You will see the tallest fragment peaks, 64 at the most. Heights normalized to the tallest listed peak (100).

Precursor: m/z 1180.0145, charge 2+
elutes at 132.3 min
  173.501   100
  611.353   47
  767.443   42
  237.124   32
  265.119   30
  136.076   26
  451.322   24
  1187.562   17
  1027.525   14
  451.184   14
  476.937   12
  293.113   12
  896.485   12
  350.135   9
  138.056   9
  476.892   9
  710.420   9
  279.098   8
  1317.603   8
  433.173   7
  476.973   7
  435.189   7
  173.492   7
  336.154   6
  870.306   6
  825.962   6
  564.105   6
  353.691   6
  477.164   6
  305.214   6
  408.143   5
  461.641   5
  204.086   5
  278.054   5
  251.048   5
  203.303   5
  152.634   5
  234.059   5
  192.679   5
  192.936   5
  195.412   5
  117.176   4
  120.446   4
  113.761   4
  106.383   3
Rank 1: TYADYESVNEC[+57.0215]MEGVC[+57.0215]K[+304.2071] [near certain]
PTMs: carbamidomethylation on C11, carbamidomethylation on C16 and a TMTpro tag on K17
Error: +0.2 ppm
Intensity explained: 56%
Cleavages seen: 10 of 16
Protein: Enhancer of rudimentary homolog (Erh, P84089)
Residues: 18-34
Order not fixed by the main ion series: T1-Y2, Y5-E10
Peak annotations:
  173.501   100 = ?
  611.353   47 = y(2)+
  767.443   42 = y(4)+
  237.124   32 = a(2)+
  265.119   30 = b(2)+
  136.076   26 = Imm-Y
  451.322   24 = y(1)+
  1187.562   17 = y(7)+
  1027.525   14 = y(6)+
  451.184   14 = b(4)+
  476.937   12 = ?
  293.113   12 = YE internal
  896.485   12 = y(5)+
  350.135   9 = YAD internal
  138.056   9 = ?
  476.892   9 = ?
  710.420   9 = y(3)+
  279.098   8 = DY internal
  1317.603   8 = ?
  433.173   7 = b(4)-H2O+
  476.973   7 = ?
  435.189   7 = ?
  173.492   7 = ?
  336.154   6 = b(3)+
  870.306   6 = ?
  825.962   6 = ?
  564.105   6 = ?
  353.691   6 = ?
  477.164   6 = ?
  305.214   6 = tag ion
  408.143   5 = DYE internal
  461.641   5 = ?
  204.086   5 = ?
  278.054   5 = ?
  251.048   5 = ?
  203.303   5 = ?
  152.634   5 = ?
  234.059   5 = ?
  192.679   5 = ?
  192.936   5 = ?
  195.412   5 = ?
  117.176   4 = ?
  120.446   4 = ?
  113.761   4 = ?
  106.383   3 = ?

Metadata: The sample derives from Mus musculus. Enzyme used for proteolysis: trypsin. Tandem mass spectra were obtained on Orbitrap Fusion by means of HCD fragmentation.